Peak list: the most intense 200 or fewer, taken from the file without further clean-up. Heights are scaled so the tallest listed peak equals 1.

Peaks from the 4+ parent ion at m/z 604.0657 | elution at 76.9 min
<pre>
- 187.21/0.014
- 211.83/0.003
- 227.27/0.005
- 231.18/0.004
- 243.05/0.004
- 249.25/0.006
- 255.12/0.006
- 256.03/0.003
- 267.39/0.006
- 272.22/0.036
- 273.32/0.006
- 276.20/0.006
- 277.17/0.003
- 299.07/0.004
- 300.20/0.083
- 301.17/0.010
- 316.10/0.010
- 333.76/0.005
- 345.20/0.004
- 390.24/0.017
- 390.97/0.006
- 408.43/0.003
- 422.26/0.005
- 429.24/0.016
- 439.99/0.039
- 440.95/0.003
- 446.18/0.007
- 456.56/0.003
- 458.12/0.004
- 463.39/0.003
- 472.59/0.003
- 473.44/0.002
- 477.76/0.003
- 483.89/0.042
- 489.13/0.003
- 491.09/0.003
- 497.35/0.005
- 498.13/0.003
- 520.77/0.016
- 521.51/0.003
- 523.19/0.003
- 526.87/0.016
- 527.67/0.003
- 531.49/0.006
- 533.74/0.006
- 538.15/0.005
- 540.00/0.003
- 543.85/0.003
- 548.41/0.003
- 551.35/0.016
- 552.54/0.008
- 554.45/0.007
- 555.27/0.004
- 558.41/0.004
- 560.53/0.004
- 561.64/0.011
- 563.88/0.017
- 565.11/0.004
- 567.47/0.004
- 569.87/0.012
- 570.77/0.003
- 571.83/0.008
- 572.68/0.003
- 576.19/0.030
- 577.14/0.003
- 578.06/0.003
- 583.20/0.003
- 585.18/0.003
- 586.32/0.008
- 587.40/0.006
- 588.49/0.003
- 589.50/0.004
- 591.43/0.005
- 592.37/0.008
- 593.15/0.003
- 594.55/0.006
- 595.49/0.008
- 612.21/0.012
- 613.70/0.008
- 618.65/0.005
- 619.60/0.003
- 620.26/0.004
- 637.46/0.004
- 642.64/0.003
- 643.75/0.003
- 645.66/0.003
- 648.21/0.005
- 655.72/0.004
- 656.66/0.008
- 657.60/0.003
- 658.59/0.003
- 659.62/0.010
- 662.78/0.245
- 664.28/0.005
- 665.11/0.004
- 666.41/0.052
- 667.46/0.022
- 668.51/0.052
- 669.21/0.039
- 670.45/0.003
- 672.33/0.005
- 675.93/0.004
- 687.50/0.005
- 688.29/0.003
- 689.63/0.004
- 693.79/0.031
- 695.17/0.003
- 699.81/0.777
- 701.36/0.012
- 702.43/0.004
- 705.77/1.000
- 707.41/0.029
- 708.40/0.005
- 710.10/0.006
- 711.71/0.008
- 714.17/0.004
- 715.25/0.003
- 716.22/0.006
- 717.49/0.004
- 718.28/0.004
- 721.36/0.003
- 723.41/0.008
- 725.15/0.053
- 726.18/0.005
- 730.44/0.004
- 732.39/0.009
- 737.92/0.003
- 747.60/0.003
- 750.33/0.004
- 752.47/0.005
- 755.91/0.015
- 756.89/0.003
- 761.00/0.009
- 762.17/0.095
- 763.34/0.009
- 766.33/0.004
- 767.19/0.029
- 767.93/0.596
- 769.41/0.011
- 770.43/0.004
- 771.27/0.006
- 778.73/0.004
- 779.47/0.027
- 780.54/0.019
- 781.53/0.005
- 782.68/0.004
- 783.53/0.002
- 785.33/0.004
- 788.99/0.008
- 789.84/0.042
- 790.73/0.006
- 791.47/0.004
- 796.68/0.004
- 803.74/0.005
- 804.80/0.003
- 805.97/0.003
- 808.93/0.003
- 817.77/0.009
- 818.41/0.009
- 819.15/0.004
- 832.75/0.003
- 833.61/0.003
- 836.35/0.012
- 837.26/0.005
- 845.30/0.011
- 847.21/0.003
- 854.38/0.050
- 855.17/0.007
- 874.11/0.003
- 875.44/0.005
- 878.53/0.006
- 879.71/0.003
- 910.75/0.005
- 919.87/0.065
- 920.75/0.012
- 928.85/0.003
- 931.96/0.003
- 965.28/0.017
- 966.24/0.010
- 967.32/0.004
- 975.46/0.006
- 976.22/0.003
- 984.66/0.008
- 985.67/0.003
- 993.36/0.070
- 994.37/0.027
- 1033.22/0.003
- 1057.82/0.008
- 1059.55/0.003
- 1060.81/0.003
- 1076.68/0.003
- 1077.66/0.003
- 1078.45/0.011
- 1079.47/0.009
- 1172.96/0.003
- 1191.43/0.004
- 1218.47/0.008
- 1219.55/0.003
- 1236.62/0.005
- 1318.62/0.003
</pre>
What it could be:
1) IWEFMEELLTKDVIDEFKK	confident
PTMs: none; Molecular formula: C113H173N23O33S; Theoretical neutral mass: 2412.2287 Da; Error: +2.1 ppm; Bonds covered: 8 of 18; Residues the ladder does not order: I1-W2, L9-V13, D15-K19
Fragment assignments:
666.41: y(5)+
779.47: y(6)+
668.51: y(11)++
725.15: y(12)++
662.78: y(16)+++
705.77: y(17)+++
300.20: b(2)+
576.19: b(4)+
707.41: b(5)+
272.22: a(2)+
699.81: y(17)-H2O+++ or y(17)-NH3+++
577.14: b(4)+ isotope
667.46: y(5)+ isotope
708.40: b(5)+ isotope

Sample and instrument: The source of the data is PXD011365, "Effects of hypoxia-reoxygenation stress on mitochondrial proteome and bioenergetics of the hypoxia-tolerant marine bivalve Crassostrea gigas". The sample was taken from Magallana gigas. Sample details: material: gill mitochondria. Proteins were proteolysed with trypsin. Precursors were fragmented using CID. Low-resolution MS/MS; allow 0.5 m/z on fragment masses.